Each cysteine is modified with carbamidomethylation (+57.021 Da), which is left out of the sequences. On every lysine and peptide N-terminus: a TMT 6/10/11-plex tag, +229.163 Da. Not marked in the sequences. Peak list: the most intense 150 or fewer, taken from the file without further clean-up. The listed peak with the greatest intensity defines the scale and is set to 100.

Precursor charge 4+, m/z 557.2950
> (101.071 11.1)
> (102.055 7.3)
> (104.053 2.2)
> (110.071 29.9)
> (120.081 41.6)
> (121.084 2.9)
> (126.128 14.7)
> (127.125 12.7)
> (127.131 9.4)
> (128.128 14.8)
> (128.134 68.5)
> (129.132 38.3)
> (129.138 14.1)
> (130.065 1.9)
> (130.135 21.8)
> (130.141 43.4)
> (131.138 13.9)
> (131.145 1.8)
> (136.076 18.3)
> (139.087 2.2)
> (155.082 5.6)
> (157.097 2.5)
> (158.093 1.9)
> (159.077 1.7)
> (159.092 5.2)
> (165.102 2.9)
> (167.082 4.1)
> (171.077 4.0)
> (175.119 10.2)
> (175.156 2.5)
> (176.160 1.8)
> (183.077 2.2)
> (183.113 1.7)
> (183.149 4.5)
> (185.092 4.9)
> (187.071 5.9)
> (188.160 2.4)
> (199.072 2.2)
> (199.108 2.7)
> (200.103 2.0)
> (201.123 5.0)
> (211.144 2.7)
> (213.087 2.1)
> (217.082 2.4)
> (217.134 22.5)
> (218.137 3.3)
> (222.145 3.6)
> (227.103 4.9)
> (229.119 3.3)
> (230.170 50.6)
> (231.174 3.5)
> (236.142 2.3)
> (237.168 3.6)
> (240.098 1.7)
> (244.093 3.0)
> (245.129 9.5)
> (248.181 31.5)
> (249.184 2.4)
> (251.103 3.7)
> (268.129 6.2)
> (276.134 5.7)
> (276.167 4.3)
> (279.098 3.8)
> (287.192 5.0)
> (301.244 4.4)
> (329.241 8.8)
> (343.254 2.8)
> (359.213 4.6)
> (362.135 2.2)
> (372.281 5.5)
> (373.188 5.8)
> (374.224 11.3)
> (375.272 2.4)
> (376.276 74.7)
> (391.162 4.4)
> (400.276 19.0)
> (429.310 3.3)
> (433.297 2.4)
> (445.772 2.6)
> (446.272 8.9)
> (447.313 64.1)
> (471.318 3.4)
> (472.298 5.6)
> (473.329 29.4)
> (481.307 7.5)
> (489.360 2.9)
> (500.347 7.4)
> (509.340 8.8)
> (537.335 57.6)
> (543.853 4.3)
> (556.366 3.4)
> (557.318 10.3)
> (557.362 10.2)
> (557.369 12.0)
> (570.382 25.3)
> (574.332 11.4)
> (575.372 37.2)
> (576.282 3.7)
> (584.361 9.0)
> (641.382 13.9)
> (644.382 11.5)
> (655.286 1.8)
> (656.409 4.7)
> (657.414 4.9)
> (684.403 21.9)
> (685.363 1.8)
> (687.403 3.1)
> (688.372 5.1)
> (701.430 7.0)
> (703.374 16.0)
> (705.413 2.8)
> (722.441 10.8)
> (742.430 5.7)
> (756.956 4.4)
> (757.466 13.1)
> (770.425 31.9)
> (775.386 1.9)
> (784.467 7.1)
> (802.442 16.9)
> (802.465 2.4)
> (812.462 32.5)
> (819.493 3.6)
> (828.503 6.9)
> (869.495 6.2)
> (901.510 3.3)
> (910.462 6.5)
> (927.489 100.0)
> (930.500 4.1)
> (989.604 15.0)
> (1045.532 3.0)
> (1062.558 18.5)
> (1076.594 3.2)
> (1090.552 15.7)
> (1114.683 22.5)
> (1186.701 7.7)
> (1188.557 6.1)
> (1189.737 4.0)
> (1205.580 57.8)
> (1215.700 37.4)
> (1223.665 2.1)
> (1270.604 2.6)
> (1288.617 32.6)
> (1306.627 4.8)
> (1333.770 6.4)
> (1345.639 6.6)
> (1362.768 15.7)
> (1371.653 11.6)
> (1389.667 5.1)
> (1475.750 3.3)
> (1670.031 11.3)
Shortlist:
* GIHFQDYDTTPFQAK, probability 99%
Modifications: only the fixed ones | Explained intensity: 63% | Backbone bonds with an ion: 14 of 14 | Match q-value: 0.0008 | Protein: 15-hydroxyprostaglandin dehydrogenase [NAD(+)] (HPGD, P15428) | Observed mass: 2225.151 Da | Order not shown by the fragments: none
Peaks accounted for: 101.071 immonium Q, 110.071 immonium H, 120.081 immonium F, 121.084 immonium F isotope, 126.128 reporter, 127.125 reporter, 127.131 reporter, 128.128 reporter, 128.134 reporter, 129.132 reporter, 129.138 reporter, 130.135 reporter, 130.141 reporter, 131.138 reporter, 131.145 reporter, 136.076 immonium Y, 199.072 int. DT-H2O, 199.108 int. TP, 200.103 int. QA, 217.082 int. DT, 217.134 int. PF-CO, 218.137 int. PF-CO isotope, 230.170 intact tag, 231.174 intact tag isotope, 244.093 int. QD, 245.129 int. PF, 251.103 int. DY-CO, 276.134 int. FQ, 279.098 int. DY, 287.192 b1, 372.281 a2, 373.188 int. PFQ, 376.276 y1, 391.162 int. FQD, 400.276 b2, 447.313 y2, 509.340 a3, 537.335 b3, 557.362 y3-H2O, 575.372 y3, 656.409 a4, 684.403 b4, 705.413 y4-NH3, 722.441 y4, 784.467 a5, 802.465 y5-NH3, 812.462 b5, 819.493 y5, 910.462 b6-NH3, 927.489 b6, 1062.558 a7, 1090.552 b7, 1188.557 b8-NH3, 1205.580 b8, 1288.617 b9-H2O, 1306.627 b9, 1389.667 b10-H2O

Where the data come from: In terms of species, the sample is from Homo sapiens. Sample conditions: material: esophageal biopsy; multiplexed: Barrett's esophagus, paired adjacent normal and non-Barrett's control biopsies. For digestion, trypsin was used. Run on Q Exactive HF-X. Charge deconvolution was applied to those fragments whose charge was readable.